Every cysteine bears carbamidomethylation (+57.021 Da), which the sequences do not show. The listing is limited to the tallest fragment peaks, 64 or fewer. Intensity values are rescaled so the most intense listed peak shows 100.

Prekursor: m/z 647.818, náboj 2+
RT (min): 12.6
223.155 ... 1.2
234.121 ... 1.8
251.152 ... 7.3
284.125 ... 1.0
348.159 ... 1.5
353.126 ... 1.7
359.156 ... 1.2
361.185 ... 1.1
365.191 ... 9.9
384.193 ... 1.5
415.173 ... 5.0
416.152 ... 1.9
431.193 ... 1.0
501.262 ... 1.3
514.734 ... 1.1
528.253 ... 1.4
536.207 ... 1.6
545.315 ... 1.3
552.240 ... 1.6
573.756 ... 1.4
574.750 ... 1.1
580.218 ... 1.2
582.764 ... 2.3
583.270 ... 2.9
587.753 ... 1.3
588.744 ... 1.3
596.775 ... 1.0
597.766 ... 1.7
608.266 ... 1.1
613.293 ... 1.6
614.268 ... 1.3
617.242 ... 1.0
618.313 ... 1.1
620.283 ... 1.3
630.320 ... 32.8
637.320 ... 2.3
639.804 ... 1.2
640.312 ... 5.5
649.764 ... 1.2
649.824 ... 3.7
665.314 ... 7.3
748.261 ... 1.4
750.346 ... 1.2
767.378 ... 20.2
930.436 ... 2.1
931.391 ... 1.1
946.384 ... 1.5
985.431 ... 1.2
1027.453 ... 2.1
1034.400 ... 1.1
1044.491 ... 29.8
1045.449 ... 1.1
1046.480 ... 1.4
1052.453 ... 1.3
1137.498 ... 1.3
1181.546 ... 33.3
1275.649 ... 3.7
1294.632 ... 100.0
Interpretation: IHNYHPATGER - 99%
Chemical formula: C56H83N19O17
Share of listed intensity explained: 83%
Protein: D-xylonolactone lactonase (xylC, Q9A9Z1)
Location: 36-46
Peak identities: a2 at 223.155, b2 at 251.152, int(ATGE) at 359.156, y3 at 361.185, b3 at 365.191, y7^2 at 384.193, int(HNY) at 415.173, b4 at 528.253, b10-17^2 at 552.240, y10-17^2 at 582.764, y10-17^2 13C at 583.270, y6-17 at 613.293, y6 at 630.320, a5 at 637.320, b5 at 665.314, y7-17 at 750.346, y7 at 767.378, y8 at 930.436, y9-17 at 1027.453, y9 at 1044.491, y10 at 1181.546, precursor at 1294.632

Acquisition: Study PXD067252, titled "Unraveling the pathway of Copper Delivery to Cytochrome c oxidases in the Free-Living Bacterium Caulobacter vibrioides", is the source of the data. The biological material was derived from Caulobacter vibrioides NA1000. The sample: strain: NA1000; material: whole cells. The proteins underwent trypsin digestion. MS/MS acquired on timsTOF Pro.